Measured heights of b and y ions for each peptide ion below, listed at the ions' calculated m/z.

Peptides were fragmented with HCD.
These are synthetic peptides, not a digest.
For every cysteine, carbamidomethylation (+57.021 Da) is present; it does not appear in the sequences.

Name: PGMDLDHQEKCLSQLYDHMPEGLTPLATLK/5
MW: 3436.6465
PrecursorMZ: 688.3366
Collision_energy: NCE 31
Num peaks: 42
147.113 19 y1
155.081 17 b2
260.197 12 y2
286.122 3 b3
321.713 42 y6²⁺
361.245 14 y3
372.237 8 y7²⁺
401.149 14 b4
432.282 17 y4
437.853 2 b11³⁺
447.692 3 b8²⁺
512.214 3 b9²⁺
514.233 4 b5
545.366 15 y5
570.337 15 y11²⁺
576.261 6 b10²⁺
584.940 2 b15³⁺
629.260 13 b6
642.419 100 y6
656.276 6 b11²⁺
677.636 7 b17³⁺
712.818 9 b12²⁺
723.323 13 b18³⁺
743.466 17 y7
766.319 8 b7
767.003 5 b19³⁺
799.354 3 b20³⁺
820.364 8 b14²⁺
842.368 6 b21³⁺
861.375 20 b22³⁺
876.906 6 b15²⁺
894.377 5 b8
913.572 11 y9
932.752 2 b24³⁺
958.438 4 b16²⁺
1015.951 17 b17²⁺
1042.614 5 y10
1084.480 7 b18²⁺
1139.667 18 y11
1150.001 13 b19²⁺
1151.515 11 b10
1291.559 5 b22²⁺

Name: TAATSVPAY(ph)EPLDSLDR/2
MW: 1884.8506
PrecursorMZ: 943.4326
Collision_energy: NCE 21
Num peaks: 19
175.119 2 y1
244.129 2 b3
345.177 4 b4
432.209 3 b5
490.262 3 y4
531.277 25 b6
594.253 2 y9²⁺
605.289 2 y5
678.298 15 y11²⁺
727.832 2 y12²⁺
815.426 4 y7
821.872 5 y14²⁺
857.390 2 y15²⁺
944.468 3 y8
1187.498 3 y9
1258.535 2 y10
1355.588 100 y11
1454.656 4 y12
1541.688 3 y13

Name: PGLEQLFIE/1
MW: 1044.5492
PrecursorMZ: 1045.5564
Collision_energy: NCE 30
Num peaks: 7
155.081 26 b2
268.166 36 b3
397.208 100 b4
525.267 100 b5
638.351 86 b6
785.419 82 b7
898.503 39 b8

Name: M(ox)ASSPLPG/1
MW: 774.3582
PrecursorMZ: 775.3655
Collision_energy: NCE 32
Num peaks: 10
173.092 100 y2
219.080 53 b2
286.176 4 y3
306.112 12 b3
383.229 16 y4
393.144 25 b4
470.261 5 y5
490.197 11 b5
557.293 3 y6
603.281 16 b6

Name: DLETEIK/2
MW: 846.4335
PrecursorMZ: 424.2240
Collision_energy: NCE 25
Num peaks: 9
147.113 8 y1
229.118 27 b2
260.197 16 y2
358.161 3 b3
366.711 4 y6²⁺
389.239 3 y3
490.287 31 y4
619.330 100 y5
732.414 1 y6

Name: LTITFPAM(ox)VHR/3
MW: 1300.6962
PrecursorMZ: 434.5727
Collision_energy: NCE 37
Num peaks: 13
175.119 76 y1
215.139 62 b2
279.644 5 y4²⁺
312.178 20 y2
315.163 7 y5²⁺
363.689 87 y6²⁺
411.246 29 y3
437.224 15 y7²⁺
558.282 25 y4
629.319 47 y5
726.372 100 y6
873.440 15 y7
974.488 15 y8

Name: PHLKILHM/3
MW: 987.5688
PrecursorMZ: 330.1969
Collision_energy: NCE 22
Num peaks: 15
150.058 58 y1
235.119 92 b2
238.653 17 b4²⁺
257.146 11 y4²⁺
287.117 30 y2
295.195 13 b5²⁺
321.194 9 y5²⁺
348.203 15 b3
377.736 26 y6²⁺
400.201 44 y3
420.266 44 b7²⁺
446.265 100 y7²⁺
476.298 10 b4
513.285 26 y4
641.380 18 y5

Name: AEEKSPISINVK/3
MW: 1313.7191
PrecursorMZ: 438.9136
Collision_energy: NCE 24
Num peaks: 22
147.113 3 y1
201.087 19 b2
246.181 3 y2
280.674 4 y5²⁺
321.658 32 b6²⁺
330.130 1 b3
360.224 11 y3
385.742 5 y7²⁺
421.716 1 b8²⁺
429.258 1 y8²⁺
458.225 4 b4
473.308 9 y4
493.306 5 y9²⁺
545.257 13 b5
557.827 21 y10²⁺
560.340 100 y5
622.348 9 y11²⁺
642.309 19 b6
673.424 5 y6
755.393 2 b7
770.477 9 y7
857.509 8 y8

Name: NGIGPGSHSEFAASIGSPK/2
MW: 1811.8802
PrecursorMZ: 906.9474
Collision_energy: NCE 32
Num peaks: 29
147.113 11 y1
172.072 22 b2
244.166 64 y2
285.156 15 b3
331.198 12 y3
388.219 20 y4
501.303 4 y5
588.335 10 y6
615.809 3 y12²⁺
659.372 9 y7
720.342 10 b8
730.409 5 y8
736.362 56 y15²⁺
764.873 100 y16²⁺
807.374 3 b9
821.415 13 y17²⁺
849.926 20 y18²⁺
877.478 14 y9
936.417 4 b10
1006.520 5 y10
1093.552 24 y11
1154.522 5 b12
1225.560 4 b13
1230.611 21 y12
1312.592 4 b14
1374.665 4 y14
1471.718 13 y15
1528.739 22 y16
1569.729 8 b17

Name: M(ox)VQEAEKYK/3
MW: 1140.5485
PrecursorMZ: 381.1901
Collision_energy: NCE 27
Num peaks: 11
147.113 55 y1
219.639 26 y3²⁺
247.111 15 b2
310.176 100 y2
319.679 69 y5²⁺
438.271 70 y3
448.230 51 y7²⁺
497.764 47 y8²⁺
567.314 80 y4
638.351 56 y5
767.393 57 y6

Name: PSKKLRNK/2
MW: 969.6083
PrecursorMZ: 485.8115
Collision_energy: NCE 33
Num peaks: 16
147.113 10 y1
185.092 20 b2
261.156 6 y2
313.187 11 b3
329.722 5 y5²⁺
393.769 25 y6²⁺
412.759 11 b7²⁺
417.257 11 y3
437.285 58 y7²⁺
441.282 4 b4
530.341 69 y4
554.366 2 b5
658.436 100 y5
786.531 43 y6
824.510 4 b7
873.563 76 y7

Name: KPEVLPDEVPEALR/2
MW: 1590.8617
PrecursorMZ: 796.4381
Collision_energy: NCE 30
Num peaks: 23
175.119 5 y1
226.155 14 b2
355.198 7 b3
359.240 5 y3
454.266 13 b4
513.267 2 y9²⁺
567.350 40 b5
569.809 1 y10²⁺
585.336 9 y5
684.404 6 y6
732.391 11 y13²⁺
779.430 5 b7
813.446 14 y7
908.472 3 b8
928.473 4 y8
1007.541 6 b9
1025.526 100 y9
1138.610 25 y10
1233.636 2 b11
1237.679 12 y11
1366.721 10 y12
1417.757 1 b13
1463.774 10 y13

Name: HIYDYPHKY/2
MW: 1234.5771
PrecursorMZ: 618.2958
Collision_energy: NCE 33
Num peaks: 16
182.081 3 y1
251.150 100 b2
310.176 57 y2
414.214 6 b3
447.235 30 y3
463.711 5 b7²⁺
527.759 23 b8²⁺
529.241 36 b4
544.288 48 y4
692.304 41 b5
707.351 24 y5
789.357 18 b6
822.378 14 y6
926.416 8 b7
985.441 52 y7
1098.526 21 y8

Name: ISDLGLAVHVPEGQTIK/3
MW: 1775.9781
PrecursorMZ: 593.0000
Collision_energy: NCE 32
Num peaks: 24
147.113 11 y1
201.123 37 b2
260.197 7 y2
316.150 36 b3
361.245 6 y3
386.714 4 y7²⁺
429.234 1 b4
453.756 1 b9²⁺
486.256 7 b5
489.303 1 y4
504.777 15 y9²⁺
546.325 11 y5
554.311 7 y10²⁺
589.830 11 y11²⁺
646.372 7 y12²⁺
674.883 32 y13²⁺
731.425 21 y14²⁺
772.420 100 y7
788.938 28 y15²⁺
832.454 50 y16²⁺
871.488 23 y8
1008.547 29 y9
1107.616 9 y10
1178.653 8 y11